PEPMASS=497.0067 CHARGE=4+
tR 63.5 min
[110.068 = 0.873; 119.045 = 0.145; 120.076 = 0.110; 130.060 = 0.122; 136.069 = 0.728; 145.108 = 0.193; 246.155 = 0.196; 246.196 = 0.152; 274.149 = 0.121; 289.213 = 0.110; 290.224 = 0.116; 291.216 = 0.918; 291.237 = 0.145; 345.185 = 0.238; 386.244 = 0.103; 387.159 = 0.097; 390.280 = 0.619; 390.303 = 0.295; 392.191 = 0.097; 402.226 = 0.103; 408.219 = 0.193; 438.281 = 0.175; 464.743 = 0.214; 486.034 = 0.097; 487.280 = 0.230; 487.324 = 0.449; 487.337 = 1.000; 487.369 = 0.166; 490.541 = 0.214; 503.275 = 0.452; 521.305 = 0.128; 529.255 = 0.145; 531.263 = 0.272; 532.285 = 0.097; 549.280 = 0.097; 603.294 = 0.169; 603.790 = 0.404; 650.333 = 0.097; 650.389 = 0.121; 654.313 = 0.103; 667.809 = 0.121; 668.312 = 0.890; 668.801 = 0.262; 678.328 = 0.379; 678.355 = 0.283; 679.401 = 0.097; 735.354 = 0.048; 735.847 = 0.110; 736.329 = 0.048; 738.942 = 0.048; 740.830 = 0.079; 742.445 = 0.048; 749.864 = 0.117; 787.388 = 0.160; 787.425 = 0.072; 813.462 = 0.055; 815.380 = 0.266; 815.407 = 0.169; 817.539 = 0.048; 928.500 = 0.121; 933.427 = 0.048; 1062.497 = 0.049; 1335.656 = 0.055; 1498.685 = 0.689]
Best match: (+144.10)-EAWFHLYDEYPVK(+144.10) (99%)
Mods: an iTRAQ 4-plex tag on the N-terminus and an iTRAQ 4-plex tag on K13 | Molecular formula: C91[13C]6H133N19[15N]2O24 | Monoisotopic mass: 1983.9974 Da | Mass error: +0.1 ppm | Neutral mass: 1983.998 Da
Assignments:
145.108: intact tag
246.155: a1
274.149: b1
291.216: y1
345.185: b2
390.280: y2
464.743: b6(2+)
487.337: y3
503.275: a3
531.263: b3
603.790: b8(2+)
650.389: y4
668.312: b9(2+)
678.328: b4
740.830: b10-18(2+)
815.407: b5
1498.685: b10

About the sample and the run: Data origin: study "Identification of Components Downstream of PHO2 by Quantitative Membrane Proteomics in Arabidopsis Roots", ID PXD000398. The origin of the sample is Arabidopsis thaliana. Recorded for this sample: material: root; fraction: SCX fraction 48. Proteins were proteolysed with trypsin. Acquisition instrument: TripleTOF 5600.